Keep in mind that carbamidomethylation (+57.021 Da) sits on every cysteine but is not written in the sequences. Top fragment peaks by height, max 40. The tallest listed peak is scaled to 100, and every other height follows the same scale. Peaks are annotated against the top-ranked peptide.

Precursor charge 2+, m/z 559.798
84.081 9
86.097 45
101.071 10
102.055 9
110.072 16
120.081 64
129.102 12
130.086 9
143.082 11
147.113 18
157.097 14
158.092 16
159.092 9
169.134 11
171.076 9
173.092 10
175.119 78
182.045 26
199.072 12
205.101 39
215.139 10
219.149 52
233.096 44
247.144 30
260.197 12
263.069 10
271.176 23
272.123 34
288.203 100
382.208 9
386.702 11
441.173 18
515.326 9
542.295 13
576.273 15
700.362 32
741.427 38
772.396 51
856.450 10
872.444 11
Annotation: 120.08 (F immonium) | 219.15 (a2) | 86.10 (L/I immonium) | 700.36 (y6) | 247.14 (b2) | 147.11 (y1) | 441.17 (internal PNND) | 260.20 (y2) | 129.10 (y1-H2O) | 872.44 (y8) | 130.09 (y1-NH3) | 84.08 (K-NH3 immonium)
Putative IDs:
  VFATPNNDLK - 0.90
Mods: none; Chemical formula: C50H79N13O16; Calculated monoisotopic mass: 1117.5768 Da; Bonds covered: 4 of 9; Organism: Caenorhabditis elegans; Observed mass: 1117.581 Da; Order not shown by the fragments: V1-F2, A3-T4, P5-D8

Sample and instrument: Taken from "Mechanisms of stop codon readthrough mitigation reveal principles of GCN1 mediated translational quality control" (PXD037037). Organisms in this study: Caenorhabditis elegans and Homo sapiens. Proteolysis was carried out with trypsin. Instrument: Q Exactive HF, HCD.